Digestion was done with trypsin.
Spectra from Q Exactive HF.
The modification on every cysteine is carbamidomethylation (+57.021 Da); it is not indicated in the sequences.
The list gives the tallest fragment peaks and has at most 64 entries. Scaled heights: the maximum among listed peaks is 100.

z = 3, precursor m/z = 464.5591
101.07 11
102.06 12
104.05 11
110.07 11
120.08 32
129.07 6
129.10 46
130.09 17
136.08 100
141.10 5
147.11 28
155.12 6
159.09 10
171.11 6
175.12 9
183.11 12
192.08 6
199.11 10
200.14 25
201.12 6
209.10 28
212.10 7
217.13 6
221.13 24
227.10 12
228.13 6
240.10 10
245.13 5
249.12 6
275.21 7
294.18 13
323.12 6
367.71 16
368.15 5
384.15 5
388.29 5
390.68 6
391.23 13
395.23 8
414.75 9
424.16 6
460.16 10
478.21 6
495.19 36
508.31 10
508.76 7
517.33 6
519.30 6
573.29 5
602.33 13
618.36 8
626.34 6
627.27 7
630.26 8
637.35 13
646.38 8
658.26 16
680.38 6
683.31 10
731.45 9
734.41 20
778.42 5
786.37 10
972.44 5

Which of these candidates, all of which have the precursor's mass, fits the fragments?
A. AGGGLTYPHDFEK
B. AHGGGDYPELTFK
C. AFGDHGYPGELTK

B fits best. A count of matched b and y ions gives 2 for A, 10 for B and 1 for C.

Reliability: 99%
Explained peaks:
* 136.08 = Y immonium
* 129.10 = y1-H2O
* 495.19 = b6
* 120.08 = F immonium
* 209.10 = b2
* 147.11 = y1
* 221.13 = internal TF-CO
* 734.41 = y6
* 130.09 = y1-NH3
* 367.71 = y6++
* 658.26 = b7
* 637.35 = y5
* 294.18 = y2
* 227.10 = internal PE
* 102.06 = E immonium
* 110.07 = H immonium
* 508.31 = y4
* 199.11 = internal PE-CO
* 395.23 = y3
* 630.26 = a7
* 249.12 = internal TF